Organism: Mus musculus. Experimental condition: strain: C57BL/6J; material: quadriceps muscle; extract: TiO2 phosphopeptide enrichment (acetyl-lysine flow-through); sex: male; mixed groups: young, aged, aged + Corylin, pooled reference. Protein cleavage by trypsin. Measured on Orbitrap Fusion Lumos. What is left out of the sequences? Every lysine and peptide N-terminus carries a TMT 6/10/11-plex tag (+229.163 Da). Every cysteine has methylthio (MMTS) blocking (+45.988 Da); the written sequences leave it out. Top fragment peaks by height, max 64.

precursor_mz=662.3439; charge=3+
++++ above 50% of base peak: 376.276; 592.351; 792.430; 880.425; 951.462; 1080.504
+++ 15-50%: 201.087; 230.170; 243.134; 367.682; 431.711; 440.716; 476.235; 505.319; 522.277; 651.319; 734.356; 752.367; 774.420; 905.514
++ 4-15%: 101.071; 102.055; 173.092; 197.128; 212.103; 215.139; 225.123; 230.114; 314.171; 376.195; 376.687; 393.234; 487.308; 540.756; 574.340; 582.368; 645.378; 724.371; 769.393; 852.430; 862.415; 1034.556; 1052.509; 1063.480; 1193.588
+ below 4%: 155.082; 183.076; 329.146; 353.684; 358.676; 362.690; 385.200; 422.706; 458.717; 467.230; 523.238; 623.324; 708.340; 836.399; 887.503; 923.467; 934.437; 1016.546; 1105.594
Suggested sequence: YEETQAELEASQ[Deamidated]K (0.99)
Matched intensity: 81%
Bonds covered: 11 of 12
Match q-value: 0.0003
Protein match: Myosin-4 (Myh4, Q5SX39)
Location: 1464-1476
Measured neutral mass: 1984.010 Da
Peaks accounted for: 101.071 imm. Q | 102.055 imm. E | 173.092 int AE-CO | 183.076 int AE-H2O | 201.087 int AE | 212.103 int TQ-H2O | 215.139 int EL-CO | 225.123 int EL-H2O | 230.114 int TQ | 230.170 cleaved tag | 243.134 int EL | 314.171 int AEL | 329.146 int QAE | 376.276 y_1 | 393.234 b_1 | 487.308 y_2-H2O | 505.319 y_2 | 522.277 b_2 | 574.340 y_3-H2O | 592.351 y_3 | 623.324 a_3 | 645.378 y_4-H2O | 651.319 b_3 | 724.371 a_4 | 734.356 b_4-H2O | 752.367 b_4 | 774.420 y_5-H2O | 792.430 y_5 | 852.430 a_5 | 862.415 b_5-H2O | 880.425 b_5 | 887.503 y_6-H2O | 905.514 y_6 | 923.467 a_6 | 934.437 b_6-NH3 | 951.462 b_6 | 1016.546 y_7-H2O | 1034.556 y_7 | 1052.509 a_7 | 1063.480 b_7-NH3 | 1080.504 b_7 | 1105.594 y_8 | 1193.588 b_8